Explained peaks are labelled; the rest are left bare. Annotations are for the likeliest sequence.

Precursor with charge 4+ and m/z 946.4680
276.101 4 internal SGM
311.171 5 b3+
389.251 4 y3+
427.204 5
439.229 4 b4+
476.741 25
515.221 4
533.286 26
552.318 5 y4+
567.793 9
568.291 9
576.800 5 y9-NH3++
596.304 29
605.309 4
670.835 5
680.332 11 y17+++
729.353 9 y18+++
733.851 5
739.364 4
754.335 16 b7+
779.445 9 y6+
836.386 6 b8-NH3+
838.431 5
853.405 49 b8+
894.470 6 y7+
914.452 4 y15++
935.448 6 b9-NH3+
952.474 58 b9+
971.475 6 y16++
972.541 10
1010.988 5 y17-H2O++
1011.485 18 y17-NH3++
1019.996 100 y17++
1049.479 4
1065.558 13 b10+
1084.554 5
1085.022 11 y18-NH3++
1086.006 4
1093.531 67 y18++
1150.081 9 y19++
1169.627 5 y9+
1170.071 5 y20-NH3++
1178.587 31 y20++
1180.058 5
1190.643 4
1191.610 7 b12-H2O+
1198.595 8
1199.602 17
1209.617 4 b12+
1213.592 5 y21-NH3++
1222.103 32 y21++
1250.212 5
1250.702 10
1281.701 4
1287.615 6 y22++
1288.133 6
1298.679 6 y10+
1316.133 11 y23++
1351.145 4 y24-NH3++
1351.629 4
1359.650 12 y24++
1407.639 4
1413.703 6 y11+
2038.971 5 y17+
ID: NPVQEDAVVISGMSGIFPNSNNVDEFKDNLYNKK
Confidence: 95%
Could also be: none
Modified residues: none; Chemical formula: C165H256N44O56S; Intensity explained: 72%; Species: Psylliodes chrysocephalus; Observed mass: 3781.843 Da

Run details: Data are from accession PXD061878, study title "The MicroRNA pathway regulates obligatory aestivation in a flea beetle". The sample under study is from Psylliodes chrysocephalus. Recorded for this sample: material: whole body, adult females (pool of 4). Cleavage enzyme: trypsin. The instrument was Q Exactive, and the fragmentation method was HCD.